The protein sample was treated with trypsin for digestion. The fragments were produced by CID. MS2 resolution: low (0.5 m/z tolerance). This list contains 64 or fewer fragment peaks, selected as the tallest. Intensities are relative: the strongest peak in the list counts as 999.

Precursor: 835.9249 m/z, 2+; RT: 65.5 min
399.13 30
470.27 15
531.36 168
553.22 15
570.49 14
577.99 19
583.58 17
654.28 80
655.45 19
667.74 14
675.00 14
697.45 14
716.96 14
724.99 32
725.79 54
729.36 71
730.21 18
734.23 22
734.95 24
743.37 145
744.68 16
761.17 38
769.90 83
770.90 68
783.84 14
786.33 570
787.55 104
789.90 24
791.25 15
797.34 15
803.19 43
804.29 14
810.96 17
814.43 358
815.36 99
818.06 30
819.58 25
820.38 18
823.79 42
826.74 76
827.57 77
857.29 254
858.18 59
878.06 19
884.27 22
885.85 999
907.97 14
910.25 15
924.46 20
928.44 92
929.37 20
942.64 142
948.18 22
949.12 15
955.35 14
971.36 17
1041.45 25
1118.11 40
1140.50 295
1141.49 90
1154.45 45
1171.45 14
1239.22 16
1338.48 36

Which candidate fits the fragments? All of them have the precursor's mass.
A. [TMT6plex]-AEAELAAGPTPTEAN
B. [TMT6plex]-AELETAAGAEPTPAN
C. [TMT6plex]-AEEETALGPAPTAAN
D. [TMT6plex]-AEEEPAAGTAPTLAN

[TMT6plex]-AEAELAAGPTPTEAN, listed as A.

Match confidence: very high, 99%
Marked peaks: y8 at 786.33; b6 at 814.43; b10 at 1140.50; y9 at 857.29; y5 at 531.36; b5 at 743.37; b8 at 942.64; b6 iso1 at 815.36; y10 at 928.44; b10 iso1 at 1141.49; y7 at 729.36; y9 iso1 at 858.18; y11 at 1041.45; b8-H2O at 924.46; y10 iso1 at 929.37; y7 iso1 at 730.21